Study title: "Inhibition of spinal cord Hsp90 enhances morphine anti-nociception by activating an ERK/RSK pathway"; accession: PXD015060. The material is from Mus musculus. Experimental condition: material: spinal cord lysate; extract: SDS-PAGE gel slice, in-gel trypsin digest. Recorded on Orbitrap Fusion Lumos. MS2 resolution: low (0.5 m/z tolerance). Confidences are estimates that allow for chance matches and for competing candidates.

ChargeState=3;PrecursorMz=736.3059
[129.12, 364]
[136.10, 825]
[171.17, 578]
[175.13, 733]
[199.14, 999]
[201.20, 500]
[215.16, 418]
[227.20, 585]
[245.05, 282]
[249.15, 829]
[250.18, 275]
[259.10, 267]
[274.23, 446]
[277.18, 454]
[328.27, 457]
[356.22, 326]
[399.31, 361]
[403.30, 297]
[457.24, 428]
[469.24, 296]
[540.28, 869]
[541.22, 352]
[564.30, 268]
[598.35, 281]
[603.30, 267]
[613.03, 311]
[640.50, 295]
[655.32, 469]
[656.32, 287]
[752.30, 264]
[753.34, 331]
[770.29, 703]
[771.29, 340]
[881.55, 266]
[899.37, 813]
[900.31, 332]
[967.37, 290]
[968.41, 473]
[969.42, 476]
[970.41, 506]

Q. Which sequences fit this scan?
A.
  TPEELEDVS(+79.97)DLEDDHEVR - 95%

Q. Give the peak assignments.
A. a2 at 171.17, y1 at 175.13, b2 at 199.14, y2 at 274.23, b3 or y5^2 at 328.27, y3 at 403.30, b4 at 457.24, y4 at 540.28, y4 iso1 at 541.22, y9^2 at 564.30, b10^2 at 598.35, y5 at 655.32, y6-18 at 752.30, y6 at 770.29, y6 iso1 at 771.29, y7 at 899.37, y7 iso1 at 900.31, b16^2 at 967.37, b17-98^2 at 968.41

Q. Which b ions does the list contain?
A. b2, b4, b10 and b16.